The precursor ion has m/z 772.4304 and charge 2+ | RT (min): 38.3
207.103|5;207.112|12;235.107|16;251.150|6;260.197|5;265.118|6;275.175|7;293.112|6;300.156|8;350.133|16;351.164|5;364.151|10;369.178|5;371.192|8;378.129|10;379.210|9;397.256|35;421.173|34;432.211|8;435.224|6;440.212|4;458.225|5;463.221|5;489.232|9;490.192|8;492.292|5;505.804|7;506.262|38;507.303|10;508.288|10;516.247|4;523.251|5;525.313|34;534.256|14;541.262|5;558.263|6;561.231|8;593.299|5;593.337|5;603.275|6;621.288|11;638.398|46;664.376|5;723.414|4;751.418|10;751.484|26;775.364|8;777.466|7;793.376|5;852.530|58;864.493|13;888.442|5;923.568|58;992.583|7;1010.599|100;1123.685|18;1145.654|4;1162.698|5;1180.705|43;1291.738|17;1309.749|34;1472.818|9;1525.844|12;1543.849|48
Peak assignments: [(260.20, "y2"), (397.26, "y3"), (525.31, "y4"), (638.40, "y5"), (751.48, "y6"), (852.53, "y7"), (923.57, "y8"), (1010.60, "y9"), (505.80, "y9(2+)"), (1123.69, "y10"), (1180.71, "y11"), (1309.75, "y12"), (1472.82, "y13"), (235.11, "b2"), (364.15, "b3"), (421.17, "b4"), (534.26, "b5"), (621.29, "b6"), (793.38, "b8"), (507.30, "y4-H2O"), (508.29, "y4-NH3"), (992.58, "y9-H2O"), (1162.70, "y11-H2O"), (1291.74, "y12-H2O"), (516.25, "b5-H2O"), (603.28, "b6-H2O"), (775.36, "b8-H2O"), (888.44, "b9-H2O"), (207.11, "a2"), (506.26, "a5"), (1543.85, "precursor"), (251.15, "HL internal"), (265.12, "YE-CO internal"), (293.11, "YE internal"), (300.16, "EGL internal"), (350.13, "YEG internal"), (379.21, "IQH internal"), (463.22, "YEGL internal"), (492.29, "IIQH internal")]
Leading candidate: AYEGLSATIIQHLK
Match probability: 99%
Other contenders: nothing close
Modifications: none
Formula: C70H114N18O21
Calculated mass: 1542.8406 Da
Measured neutral mass: 1542.846 Da

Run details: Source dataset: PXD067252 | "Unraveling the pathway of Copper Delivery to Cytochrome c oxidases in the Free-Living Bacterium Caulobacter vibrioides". The sample derives from Caulobacter vibrioides NA1000. Conditions of this sample: strain: NA1000; material: whole cells. The protease used was trypsin. The peptides were measured on timsTOF Pro.